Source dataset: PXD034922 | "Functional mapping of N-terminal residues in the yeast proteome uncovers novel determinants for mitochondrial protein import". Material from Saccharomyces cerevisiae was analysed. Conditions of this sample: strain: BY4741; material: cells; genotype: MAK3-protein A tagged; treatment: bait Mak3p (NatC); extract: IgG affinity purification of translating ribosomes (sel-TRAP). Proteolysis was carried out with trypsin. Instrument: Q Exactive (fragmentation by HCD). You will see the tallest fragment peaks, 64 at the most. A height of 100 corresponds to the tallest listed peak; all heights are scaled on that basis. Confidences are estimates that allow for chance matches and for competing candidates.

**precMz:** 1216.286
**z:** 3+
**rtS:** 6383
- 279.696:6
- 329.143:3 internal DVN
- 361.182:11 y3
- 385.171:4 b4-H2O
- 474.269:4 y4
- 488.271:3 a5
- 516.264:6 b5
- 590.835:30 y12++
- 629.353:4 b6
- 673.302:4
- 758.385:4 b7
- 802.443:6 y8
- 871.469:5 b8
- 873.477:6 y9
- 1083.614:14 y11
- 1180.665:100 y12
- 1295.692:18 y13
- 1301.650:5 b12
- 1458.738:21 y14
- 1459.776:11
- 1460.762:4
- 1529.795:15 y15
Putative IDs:
#1 LDSSLIELTAEEIEFDVNVAYDPPLASVAAIADR - 90%
Calculated monoisotopic mass: 3645.8302 Da
Share of listed intensity explained: 91%
Cleavages seen: 14 of 33
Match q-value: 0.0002
Protein match: N-alpha-acetyltransferase 35, NatC auxiliary subunit (MAK10, Q02197)
Protein positions: 60-93